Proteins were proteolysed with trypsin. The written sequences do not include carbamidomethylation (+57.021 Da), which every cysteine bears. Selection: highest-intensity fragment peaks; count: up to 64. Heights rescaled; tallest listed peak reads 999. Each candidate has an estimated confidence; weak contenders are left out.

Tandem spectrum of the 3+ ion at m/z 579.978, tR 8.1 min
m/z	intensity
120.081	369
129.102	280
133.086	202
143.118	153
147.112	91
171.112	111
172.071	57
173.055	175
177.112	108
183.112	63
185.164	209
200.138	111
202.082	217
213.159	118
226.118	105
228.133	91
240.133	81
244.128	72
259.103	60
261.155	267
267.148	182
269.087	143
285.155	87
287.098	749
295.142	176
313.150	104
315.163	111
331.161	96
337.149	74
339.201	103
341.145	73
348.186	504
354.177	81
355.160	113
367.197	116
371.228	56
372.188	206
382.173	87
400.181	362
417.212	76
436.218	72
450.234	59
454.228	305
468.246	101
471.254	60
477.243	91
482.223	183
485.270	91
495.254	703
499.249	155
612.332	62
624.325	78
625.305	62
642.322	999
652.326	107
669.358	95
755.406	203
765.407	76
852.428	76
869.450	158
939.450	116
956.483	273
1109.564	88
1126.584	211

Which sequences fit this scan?
DGNLVIGLSNIFFSNK - near certain

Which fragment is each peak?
{"147.112": "y1", "261.155": "y2", "348.186": "y3", "495.254": "y4", "642.322": "y5", "755.406": "y6", "869.450": "y7", "956.483": "y8", "1126.584": "y10", "173.055": "b2", "287.098": "b3", "400.181": "b4", "499.249": "b5", "612.332": "b6", "669.358": "b7", "129.102": "y1-18", "244.128": "y2-17", "331.161": "y3-17", "477.243": "y4-18", "313.150": "y5-17^2", "852.428": "y7-17", "939.450": "y8-17", "1109.564": "y10-17", "269.087": "b3-18", "382.173": "b4-18", "482.223": "b5-17", "652.326": "b7-17", "765.407": "b8-17", "259.103": "a3", "372.188": "a4", "471.254": "a5", "143.118": "internal IG-28", "171.112": "internal IG", "172.071": "internal GN", "185.164": "internal LV-28", "200.138": "internal NL-28", "202.082": "internal SN", "213.159": "internal LV", "228.133": "internal NL", "267.148": "internal FF-28", "285.155": "internal GNL", "295.142": "internal FF", "315.163": "internal LSN", "371.228": "internal IGLS", "120.081": "Imm-F"}

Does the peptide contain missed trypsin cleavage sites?
None.

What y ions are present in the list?
y1, y2, y3, y4, y5, y6, y7, y8 and y10.

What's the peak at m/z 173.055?
At m/z 173.055 the ion is b2, which denotes the first 2 residues (DG), charge 1+.

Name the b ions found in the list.
b2, b3, b4, b5, b6 and b7.